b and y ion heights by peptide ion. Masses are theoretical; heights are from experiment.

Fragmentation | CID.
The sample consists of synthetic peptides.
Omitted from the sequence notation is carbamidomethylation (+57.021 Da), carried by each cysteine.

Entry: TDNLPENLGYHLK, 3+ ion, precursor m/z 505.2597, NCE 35
[
217.082	12 b2
260.197	2 y2
309.174	2 y5^2
331.125	5 b3
365.716	2 y6^2
397.256	5 y3
422.737	4 y7^2
444.209	14 b4
487.259	10 y8^2
535.785	83 y9^2
541.262	1 b5
560.319	4 y4
592.327	19 y10^2
617.341	19 y5
649.349	100 y11^2
670.304	3 b6
684.333	3 b12^2
706.862	14 y12^2
730.425	2 y6
784.347	5 b7
844.468	2 y7
1070.563	4 y9
]

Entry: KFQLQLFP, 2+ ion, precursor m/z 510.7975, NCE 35
[
263.139	13 y2
376.223	3 y3
379.732	5 b6^2
404.229	2 b3
453.266	35 b7^2
517.313	1 b4
617.366	2 y5
645.372	7 b5
758.456	29 b6
905.524	100 b7
]

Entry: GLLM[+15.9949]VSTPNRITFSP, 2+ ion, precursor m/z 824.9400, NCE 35
[
350.171	2 y3
431.232	1 b4
451.219	1 y4
466.253	3 y8^2
530.301	4 b5
564.303	2 y5
599.834	2 b11^2
617.333	5 b6
650.358	5 b12^2
683.345	4 y12^2
718.380	7 b7
720.404	1 y6
723.892	16 b13^2
739.887	2 y13^2
767.408	100 b14^2
931.500	19 y8
1032.547	8 y9
1085.577	3 b10
1119.579	11 y10
1198.661	13 b11
1218.648	2 y11
1299.709	10 b12
1446.777	18 b13
1533.809	2 b14
]

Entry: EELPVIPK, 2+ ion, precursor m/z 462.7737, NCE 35
[
244.166	49 y2
259.092	2 b2
277.189	18 y5^2
333.731	6 y6^2
357.250	15 y3
372.177	1 b3
456.318	4 y4
553.371	100 y5
666.455	8 y6
681.382	2 b6
]